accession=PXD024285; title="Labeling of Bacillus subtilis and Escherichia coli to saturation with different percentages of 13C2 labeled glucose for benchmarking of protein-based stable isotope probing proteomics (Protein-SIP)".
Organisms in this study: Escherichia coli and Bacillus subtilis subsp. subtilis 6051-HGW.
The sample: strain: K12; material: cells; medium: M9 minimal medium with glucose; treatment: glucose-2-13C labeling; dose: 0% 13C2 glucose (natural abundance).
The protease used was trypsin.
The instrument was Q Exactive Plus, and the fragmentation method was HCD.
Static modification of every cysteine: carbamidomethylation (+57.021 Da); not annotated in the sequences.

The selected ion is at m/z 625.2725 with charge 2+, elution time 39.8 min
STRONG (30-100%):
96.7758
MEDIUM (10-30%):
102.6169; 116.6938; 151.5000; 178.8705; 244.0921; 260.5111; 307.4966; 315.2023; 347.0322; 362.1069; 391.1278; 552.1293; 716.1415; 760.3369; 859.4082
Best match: DAGM(ox)VNSDEPAK - high
Mods: oxidation on M4
Molecular formula: C49H80N14O22S
Mass error: +1.0 ppm
Cleavages seen: 4 of 11
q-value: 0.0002
Measured neutral mass: 1248.530 Da
Assigned peaks: 244.0921 b3, 315.2023 y3, 391.1278 b4, 760.3369 y7, 859.4082 y8